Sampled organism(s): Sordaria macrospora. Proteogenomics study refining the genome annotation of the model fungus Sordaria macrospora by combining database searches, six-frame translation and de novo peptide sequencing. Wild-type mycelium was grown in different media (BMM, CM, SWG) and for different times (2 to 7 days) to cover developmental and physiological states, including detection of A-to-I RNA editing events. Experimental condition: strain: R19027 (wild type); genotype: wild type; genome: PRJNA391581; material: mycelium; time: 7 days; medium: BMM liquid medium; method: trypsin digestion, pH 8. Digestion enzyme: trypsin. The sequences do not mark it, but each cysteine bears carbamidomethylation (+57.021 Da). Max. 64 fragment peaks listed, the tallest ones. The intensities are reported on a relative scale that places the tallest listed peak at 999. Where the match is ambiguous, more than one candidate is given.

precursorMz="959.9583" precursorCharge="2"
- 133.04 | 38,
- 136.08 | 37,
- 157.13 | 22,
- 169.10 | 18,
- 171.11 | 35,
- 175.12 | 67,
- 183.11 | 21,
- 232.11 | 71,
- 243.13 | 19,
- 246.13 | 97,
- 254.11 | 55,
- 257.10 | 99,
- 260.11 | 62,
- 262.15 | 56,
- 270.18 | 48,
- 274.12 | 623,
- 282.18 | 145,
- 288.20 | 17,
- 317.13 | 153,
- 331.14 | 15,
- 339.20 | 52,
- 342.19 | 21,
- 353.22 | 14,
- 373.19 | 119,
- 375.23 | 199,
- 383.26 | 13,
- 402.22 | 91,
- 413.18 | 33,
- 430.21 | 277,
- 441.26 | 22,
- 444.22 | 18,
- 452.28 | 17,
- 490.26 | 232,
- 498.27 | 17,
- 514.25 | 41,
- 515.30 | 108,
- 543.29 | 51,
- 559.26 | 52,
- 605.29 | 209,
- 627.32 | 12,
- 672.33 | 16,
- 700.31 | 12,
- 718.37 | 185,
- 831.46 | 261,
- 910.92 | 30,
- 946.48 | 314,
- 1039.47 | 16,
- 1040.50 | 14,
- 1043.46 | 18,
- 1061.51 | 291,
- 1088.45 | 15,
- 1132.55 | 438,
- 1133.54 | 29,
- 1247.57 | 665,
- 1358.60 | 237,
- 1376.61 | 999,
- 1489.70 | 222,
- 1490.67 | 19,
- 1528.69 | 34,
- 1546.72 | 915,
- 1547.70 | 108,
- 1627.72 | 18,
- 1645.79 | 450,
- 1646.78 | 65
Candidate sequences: {"LCVGIEDADDLIDDLSR": "99%"}
Modifications: only the fixed ones; Theoretical neutral mass: 1917.8990 Da; Bond coverage: 15 of 16; Taxon: Sordaria macrospora; Residues the ladder does not order: L1-C2
Peak annotations:
  1376.61 y12+
  1546.72 y14+
  1247.57 y11+
  274.12 b2+
  1645.79 y15+
  1132.55 y10+
  946.48 y8+
  1061.51 y9+
  430.21 b4+
  831.46 y7+
  1358.60 y12-H2O+
  490.26 y4+
  1489.70 y13+
  605.29 y5+
  375.23 y3+
  718.37 y6+
  317.13 internal CVG
  373.19 b3+
  515.30 a5+
  246.13 a2+
  402.22 a4+
  232.11 internal CV-CO
  175.12 y1+
  260.11 internal CV
  262.15 y2+
  543.29 b5+
  270.18 internal VGI
  133.04 imm. C(cam)
  171.11 internal GI
  243.13 internal IE
  1088.45 b10+